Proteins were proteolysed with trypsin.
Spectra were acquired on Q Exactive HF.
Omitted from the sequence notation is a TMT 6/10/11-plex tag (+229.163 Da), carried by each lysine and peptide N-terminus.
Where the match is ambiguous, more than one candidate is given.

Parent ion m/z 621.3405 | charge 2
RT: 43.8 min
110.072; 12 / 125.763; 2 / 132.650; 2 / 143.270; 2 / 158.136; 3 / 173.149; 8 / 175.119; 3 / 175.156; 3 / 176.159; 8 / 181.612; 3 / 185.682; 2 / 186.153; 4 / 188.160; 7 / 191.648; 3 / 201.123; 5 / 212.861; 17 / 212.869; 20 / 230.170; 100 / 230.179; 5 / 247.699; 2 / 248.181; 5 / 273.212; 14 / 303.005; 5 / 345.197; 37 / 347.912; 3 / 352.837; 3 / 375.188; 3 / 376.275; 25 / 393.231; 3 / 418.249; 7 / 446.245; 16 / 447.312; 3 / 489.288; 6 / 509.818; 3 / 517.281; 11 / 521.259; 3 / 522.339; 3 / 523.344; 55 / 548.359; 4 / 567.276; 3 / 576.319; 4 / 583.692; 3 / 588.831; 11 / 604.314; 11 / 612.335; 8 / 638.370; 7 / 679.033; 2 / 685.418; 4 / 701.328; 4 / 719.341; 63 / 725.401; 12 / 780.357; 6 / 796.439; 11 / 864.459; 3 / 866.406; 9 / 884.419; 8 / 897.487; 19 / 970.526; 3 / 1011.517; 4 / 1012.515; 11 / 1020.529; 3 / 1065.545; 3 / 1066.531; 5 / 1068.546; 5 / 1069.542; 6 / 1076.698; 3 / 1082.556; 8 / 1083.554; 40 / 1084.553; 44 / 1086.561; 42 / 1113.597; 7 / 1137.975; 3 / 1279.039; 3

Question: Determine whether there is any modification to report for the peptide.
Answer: No, none to report.

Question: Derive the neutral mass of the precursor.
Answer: The neutral mass is 1240.666 Da, from (m/z − 1.00728) × 2.

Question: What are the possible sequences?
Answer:
1. DTASDFK - very high, 99%

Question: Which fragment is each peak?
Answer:
376.275  y1
523.344  y2
638.370  y3
725.401  y4
796.439  y5
897.487  y6
345.197  b1
446.245  b2
517.281  b3
604.314  b4
719.341  b5
866.406  b6
701.328  b5-H2O
418.249  a2
489.288  a3
576.319  a4
612.335  p-H2O^2
230.170  whole tag

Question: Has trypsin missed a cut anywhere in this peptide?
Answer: No site was missed.

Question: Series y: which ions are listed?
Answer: y1, y2, y3, y4, y5 and y6.

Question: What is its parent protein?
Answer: Nebulin (NEB, F6U1P4), residues 2783 to 2789.

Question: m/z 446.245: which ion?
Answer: The signal at m/z 446.245 is annotated b2: the first 2 residues (DT), charge 1+.